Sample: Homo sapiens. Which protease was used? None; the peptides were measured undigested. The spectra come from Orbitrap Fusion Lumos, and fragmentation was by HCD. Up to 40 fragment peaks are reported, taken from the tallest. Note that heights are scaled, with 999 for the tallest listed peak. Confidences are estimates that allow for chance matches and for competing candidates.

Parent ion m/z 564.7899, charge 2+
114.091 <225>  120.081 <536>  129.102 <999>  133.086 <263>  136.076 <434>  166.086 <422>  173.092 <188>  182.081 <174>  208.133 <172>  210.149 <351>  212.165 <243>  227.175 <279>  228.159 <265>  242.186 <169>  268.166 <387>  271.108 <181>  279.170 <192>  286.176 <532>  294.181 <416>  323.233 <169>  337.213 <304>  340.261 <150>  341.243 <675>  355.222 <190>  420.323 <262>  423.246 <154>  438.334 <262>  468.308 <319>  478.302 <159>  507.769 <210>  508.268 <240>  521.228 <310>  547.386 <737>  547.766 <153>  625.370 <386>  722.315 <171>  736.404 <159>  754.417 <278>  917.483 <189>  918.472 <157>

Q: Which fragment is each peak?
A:
| m/z | ion |
|---|---|
| 166.086 | y1 +F |
| 294.181 | y2 +K |
| 478.302 | y4 +AL |
| 625.370 | y5 +F |
| 754.417 | y6 +E |
| 917.483 | y7 +Y |
| 507.769 | y8^2 +P |
| 722.315 | b6 |
| 736.404 | y6-H2O |
| 120.081 | immonium F |
| 136.076 | immonium Y |
| 508.268 | y8^2 13C |

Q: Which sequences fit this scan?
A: NPYEFALKF
Confidence in the match: 99%